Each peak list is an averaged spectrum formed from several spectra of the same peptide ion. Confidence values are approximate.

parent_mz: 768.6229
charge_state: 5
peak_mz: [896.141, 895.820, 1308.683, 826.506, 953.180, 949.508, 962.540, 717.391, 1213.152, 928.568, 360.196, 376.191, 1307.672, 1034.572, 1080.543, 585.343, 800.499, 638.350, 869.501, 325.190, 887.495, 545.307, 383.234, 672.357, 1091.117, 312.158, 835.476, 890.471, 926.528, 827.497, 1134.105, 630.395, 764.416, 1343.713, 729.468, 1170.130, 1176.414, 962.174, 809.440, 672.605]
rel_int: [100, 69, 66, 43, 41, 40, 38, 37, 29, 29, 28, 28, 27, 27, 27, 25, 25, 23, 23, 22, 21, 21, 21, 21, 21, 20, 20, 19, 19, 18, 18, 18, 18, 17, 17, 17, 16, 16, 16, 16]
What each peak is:
896.141  y(23)+++ isotope
895.820  y(23)+++
826.506  b(8)+
949.508  b(18)-H2O++
962.540  y(16)++
1213.152  y(21)++
928.568  y(8)+
585.343  internal PGGIFL
800.499  y(7)+
869.501  y(15)++
325.190  internal PGGI
835.476  b(16)-H2O++
827.497  b(8)+ isotope
1134.105  y(19)++
630.395  y(5)+
729.468  y(6)+
Peptide call: LKPGGIFLLNTPYSADEVWSRLPQEVQAVLNQKK (prob. 0.90)
Modifications: none; Monoisotopic mass: 3838.0781 Da; Bond coverage: 10 of 33; Species: Escherichia coli; Order taken from the database: L1-L8, L9-T11, P12-Y13, S14-A15, D16-V18, S20-V26, L30-K34

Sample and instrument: Organism(s): Escherichia coli. Fragmentation: HCD.